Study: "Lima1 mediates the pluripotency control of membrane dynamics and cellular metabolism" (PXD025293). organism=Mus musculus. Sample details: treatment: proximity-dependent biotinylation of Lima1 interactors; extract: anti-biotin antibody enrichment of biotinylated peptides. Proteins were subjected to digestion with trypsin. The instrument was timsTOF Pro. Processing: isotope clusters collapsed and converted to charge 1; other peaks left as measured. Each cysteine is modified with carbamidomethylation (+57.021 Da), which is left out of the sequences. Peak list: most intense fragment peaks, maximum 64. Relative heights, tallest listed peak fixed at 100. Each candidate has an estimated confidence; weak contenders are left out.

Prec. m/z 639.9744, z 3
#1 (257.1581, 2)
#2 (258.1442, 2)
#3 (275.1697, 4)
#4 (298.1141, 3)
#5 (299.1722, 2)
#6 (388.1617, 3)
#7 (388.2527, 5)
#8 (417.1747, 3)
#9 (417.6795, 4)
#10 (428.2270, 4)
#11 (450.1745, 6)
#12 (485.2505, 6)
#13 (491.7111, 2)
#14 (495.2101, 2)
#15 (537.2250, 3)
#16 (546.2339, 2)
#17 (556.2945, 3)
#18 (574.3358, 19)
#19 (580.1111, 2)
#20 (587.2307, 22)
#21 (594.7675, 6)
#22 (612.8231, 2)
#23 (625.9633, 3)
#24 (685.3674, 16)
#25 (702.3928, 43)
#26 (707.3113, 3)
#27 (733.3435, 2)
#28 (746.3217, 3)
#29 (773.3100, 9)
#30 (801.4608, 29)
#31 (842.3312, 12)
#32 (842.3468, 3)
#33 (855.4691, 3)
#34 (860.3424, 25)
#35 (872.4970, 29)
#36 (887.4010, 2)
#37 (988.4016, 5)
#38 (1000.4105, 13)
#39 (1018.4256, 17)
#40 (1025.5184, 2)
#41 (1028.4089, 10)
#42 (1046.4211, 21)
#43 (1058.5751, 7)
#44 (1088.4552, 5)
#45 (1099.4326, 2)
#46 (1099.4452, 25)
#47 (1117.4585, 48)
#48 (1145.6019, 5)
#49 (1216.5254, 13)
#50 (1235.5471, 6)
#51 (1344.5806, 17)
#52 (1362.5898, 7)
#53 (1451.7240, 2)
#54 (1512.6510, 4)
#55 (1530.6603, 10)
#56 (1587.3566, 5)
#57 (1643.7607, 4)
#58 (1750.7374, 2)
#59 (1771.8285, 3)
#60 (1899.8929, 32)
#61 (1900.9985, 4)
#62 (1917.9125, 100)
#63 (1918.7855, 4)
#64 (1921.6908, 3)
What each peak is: 1917.91 parent+, 1117.46 b9+, 702.39 y5+, 801.46 y6+, 872.50 y7+, 860.34 b7+, 1099.45 b9-H2O+, 587.23 b5+, 1046.42 b8+, 574.34 y4+, 1018.43 a8+, 1344.58 b11+, 685.37 y5-NH3+, 1216.53 b10+, 842.33 b7-H2O+, 1530.66 b12+, 1028.41 b8-H2O+, 773.31 b6+, 1058.58 y8+, 450.17 b4+, 485.25 int(WAVQ), 388.25 y3+, 1145.60 y9+, 1512.65 b12-H2O+, 275.17 y2+, 1643.76 b13+, 428.23 int(QWL), 855.47 y7-NH3+, 258.14 y2-NH3+, 257.16 y2-H2O+, 1451.72 y11-NH3+, 299.17 int(AVQ)
Proposed peptides:
  [Glu->pyro-Glu]-ENSHHWSWAVQWLQK (confidence 75%)
Neutral mass: 1916.901 Da